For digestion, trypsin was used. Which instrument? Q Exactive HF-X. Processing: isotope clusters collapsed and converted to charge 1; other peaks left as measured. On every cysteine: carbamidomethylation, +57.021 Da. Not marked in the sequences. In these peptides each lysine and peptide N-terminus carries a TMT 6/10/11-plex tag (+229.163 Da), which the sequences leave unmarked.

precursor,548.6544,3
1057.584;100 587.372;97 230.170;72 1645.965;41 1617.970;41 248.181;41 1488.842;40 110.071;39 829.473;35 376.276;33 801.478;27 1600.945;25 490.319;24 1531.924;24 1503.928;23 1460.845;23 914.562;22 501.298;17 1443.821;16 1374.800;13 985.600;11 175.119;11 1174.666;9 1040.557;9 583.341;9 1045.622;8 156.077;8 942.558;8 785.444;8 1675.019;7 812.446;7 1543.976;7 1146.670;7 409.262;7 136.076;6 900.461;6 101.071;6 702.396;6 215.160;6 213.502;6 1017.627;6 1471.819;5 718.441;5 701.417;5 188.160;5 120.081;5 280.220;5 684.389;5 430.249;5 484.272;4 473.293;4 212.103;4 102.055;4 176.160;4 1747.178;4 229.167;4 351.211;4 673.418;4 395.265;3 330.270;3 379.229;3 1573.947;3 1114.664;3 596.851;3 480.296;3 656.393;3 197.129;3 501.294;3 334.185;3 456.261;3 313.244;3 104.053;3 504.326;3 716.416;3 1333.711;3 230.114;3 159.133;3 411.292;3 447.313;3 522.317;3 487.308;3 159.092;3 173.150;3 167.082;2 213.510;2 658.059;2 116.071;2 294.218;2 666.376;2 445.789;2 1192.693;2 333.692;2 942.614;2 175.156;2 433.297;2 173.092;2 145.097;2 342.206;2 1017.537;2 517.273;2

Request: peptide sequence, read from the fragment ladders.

For precursor m/z 548.6544 and charge 3+: neutral mass 1642.941 Da.

We read the y series from the C-terminus, starting from water plus a proton (19.018):
y1 376.276: +357.258 = K(+229.16)
y2 490.319: +114.043 = N
y3 587.372: +97.053 = P
y4 702.396: +115.024 = D
Gap from the last y ion to MH+: 941.55 = a gap of unknown composition

b series read N-terminus first; origin at a proton (1.007):
b2 501.298: +500.291 = perhaps D + R, after taking off the terminal +229.16 (order unknown)
b4 701.417: +200.119 = perhaps L/I + S, or T + V (order unknown)
b5 829.473: +128.056 = Q
b6 942.558: +113.085 = L/I
b7 1057.584: +115.026 = D
Difference between MH+ less water and the last b ion: 568.35 = a gap of unknown composition

That gives <500.291><200.119>QLDPNK; these steps do not settle the rest. Read L as L or I.

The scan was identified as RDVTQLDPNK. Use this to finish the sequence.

500.291 = [TMT6plex]-RD (calculated 500.291)
200.119 = VT (calculated 200.116)
The whole peptide comes to 1642.941 Da, against 1642.941 measured.

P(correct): 99%
Peak annotations: imm. Q 101.071 | whole tag 230.170 | b4-H2O++ 342.206 | b4++ 351.211 | y1+ 376.276 | y2-NH3+ 473.293 | b2-NH3+ 484.272 | y2+ 490.319 | b2+ 501.298 | b3-NH3+ 583.341 | y3+ 587.372 | a4+ 673.418 | b4-NH3+ 684.389 | b4+ 701.417 | y4+ 702.396 | a5+ 801.478 | b5-NH3+ 812.446 | b5+ 829.473 | a6+ 914.562 | b6+ 942.558 | b7-NH3+ 1040.557 | b7+ 1057.584